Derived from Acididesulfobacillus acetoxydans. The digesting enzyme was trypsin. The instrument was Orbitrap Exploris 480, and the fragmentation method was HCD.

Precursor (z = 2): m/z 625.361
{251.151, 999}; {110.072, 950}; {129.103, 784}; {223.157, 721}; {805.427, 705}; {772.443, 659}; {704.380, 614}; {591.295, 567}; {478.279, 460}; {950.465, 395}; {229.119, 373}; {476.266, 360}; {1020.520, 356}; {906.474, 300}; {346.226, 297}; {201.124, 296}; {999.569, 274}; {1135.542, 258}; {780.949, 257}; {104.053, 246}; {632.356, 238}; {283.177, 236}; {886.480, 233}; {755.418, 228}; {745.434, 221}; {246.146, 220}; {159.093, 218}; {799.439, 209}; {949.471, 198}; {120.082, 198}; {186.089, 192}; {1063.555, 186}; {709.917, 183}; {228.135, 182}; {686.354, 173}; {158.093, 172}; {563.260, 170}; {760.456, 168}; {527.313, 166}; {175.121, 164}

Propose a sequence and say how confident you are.
HLLNPGKIMNL
Chance of being right: 99%

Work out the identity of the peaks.
251.151 = b2 | 110.072 = Imm-H | 223.157 = a2 | 772.443 = y7 | 478.279 = b4 | 229.119 = y2-NH3 | 346.226 = b3-H2O | 999.569 = y9 | 104.053 = Imm-M | 632.356 = b6 | 283.177 = internal-PGK | 886.480 = y8 | 755.418 = y7-NH3 | 246.146 = y2 | 228.135 = y2-H2O | 760.456 = b7
Probable second peptide in the scan: LDNTTLDMLGR, 2+, precursor 624.82. Ions: 175.121 = y1 | 476.266 = y4 | 591.295 = y5 | 704.380 = y6 | 805.427 = y7 | 906.474 = y8 | 1020.520 = y9 | 1135.542 = y10